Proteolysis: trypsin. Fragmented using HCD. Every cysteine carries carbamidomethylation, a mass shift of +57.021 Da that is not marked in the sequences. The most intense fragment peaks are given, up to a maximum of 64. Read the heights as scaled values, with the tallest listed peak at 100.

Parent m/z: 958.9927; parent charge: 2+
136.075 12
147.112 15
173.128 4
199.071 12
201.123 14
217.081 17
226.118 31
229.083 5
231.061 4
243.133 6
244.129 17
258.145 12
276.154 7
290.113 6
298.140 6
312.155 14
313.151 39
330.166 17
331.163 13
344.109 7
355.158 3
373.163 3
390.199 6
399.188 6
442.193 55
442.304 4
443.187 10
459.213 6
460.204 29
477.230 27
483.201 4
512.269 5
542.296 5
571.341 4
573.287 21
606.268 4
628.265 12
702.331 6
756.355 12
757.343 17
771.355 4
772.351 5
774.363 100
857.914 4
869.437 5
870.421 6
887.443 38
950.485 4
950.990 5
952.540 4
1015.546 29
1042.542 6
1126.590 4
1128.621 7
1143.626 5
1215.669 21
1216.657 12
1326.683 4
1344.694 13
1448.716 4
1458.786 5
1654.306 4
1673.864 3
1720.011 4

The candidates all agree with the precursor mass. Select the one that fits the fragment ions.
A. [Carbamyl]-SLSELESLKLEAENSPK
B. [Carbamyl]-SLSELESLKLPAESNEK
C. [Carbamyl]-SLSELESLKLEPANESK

Selected: B, [Carbamyl]-SLSELESLKLPAESNEK.

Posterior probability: 0.99
Marked peaks: 774.363 -> y7, 442.193 -> b4-H2O, 313.151 -> b3-H2O, 887.443 -> y8, 226.118 -> b2-H2O, 460.204 -> b4, 1015.546 -> y9, 477.230 -> y4, 1215.669 -> y11, 573.287 -> b5, 757.343 -> y7-NH3, 244.129 -> b2, 217.081 -> int SE, 330.166 -> int LSE, 147.112 -> y1, 312.155 -> int LSE-H2O, 201.123 -> int LS, 1344.694 -> y12, 331.163 -> b3, 756.355 -> y7-H2O, 258.145 -> y2-H2O, 199.071 -> int SE-H2O, 1128.621 -> y10, 276.154 -> y2, 870.421 -> y8-NH3, 243.133 -> int EL, 298.140 -> int PAE, 390.199 -> y3, 459.213 -> y4-H2O, 702.331 -> b6, 950.990 -> precursor-NH3++ isotope, 869.437 -> y8-H2O, 1143.626 -> b10, 1326.683 -> y12-H2O, 771.355 -> b7-H2O, 950.485 -> precursor-NH3++, 606.268 -> y5, 173.128 -> int LS-CO, 442.304 -> int SLKL, 1126.590 -> b10-NH3, 1673.864 -> y15